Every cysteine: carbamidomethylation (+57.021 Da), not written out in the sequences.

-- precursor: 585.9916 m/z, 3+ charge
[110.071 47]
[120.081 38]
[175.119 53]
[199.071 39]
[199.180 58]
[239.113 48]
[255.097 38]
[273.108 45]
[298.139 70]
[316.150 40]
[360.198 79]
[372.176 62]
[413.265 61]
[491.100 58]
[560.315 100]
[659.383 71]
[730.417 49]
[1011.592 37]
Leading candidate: DTVLTQSPALAVSLGQR
Match probability: 0.90
Molecular formula: C75H130N22O26 | Calculated mass: 1754.9527 Da | Explained intensity: 54% | Bonds covered: 7 of 16 | Protein match: Ig-like domain-containing protein (A0ABK0M2P2) | Protein positions: 1-17 | Order taken from the database: D1-V3, L4-S7, P8-L10, S13-L14, G15-Q16
Explained peaks: 175.12 [y1+], 360.20 [y3+], 560.32 [y5+], 659.38 [y6+], 730.42 [y7+], 1011.59 [y10+], 316.15 [b3+], 199.07 [b2-H2O+], 298.14 [b3-H2O+]

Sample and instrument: This one is from Rattus norvegicus. Recorded for this sample: method: nanoLC-MS/MS, data-dependent acquisition, label-free. The peptides result from digestion with trypsin.